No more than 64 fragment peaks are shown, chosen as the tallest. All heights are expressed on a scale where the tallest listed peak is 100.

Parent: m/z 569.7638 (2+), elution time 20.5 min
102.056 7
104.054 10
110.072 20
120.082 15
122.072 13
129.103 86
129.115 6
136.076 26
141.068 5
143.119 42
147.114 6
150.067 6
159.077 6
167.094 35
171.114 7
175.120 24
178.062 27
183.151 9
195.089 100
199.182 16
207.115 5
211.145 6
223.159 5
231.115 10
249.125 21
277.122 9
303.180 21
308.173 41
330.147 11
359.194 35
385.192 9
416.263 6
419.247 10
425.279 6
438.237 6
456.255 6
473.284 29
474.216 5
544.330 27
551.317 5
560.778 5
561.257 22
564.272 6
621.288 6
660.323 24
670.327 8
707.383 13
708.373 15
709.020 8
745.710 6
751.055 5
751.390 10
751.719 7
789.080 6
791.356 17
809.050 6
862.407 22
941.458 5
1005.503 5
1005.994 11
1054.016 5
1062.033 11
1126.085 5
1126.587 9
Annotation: y1 = 147.114 | y3 = 359.194 | y4 = 474.216 | y5 = 561.257 | y6 = 660.323 | y7 = 791.356 | y8 = 862.407 | b2 = 277.122 | y1-H2O = 129.103 | b3-H2O = 330.147 | a1 = 102.056 | a2 = 249.125 | immonium M = 104.054 | immonium F = 120.082
Proposed peptides:
1. EFAMVSDPDK: confident
Chemical formula: C49H75N11O18S
Calculated monoisotopic mass: 1137.5012 Da
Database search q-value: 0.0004
From protein: Pyridine nucleotide-disulfide oxidoreductase (C3Y92_19830, A0A4P6HQF6)
Precursor neutral mass: 1137.513 Da
Order not fixed by the main ion series: E1-F2, P8-D9

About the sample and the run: Proteolysis was carried out with trypsin. The instrument was Orbitrap Exploris 480, and the fragmentation method was HCD.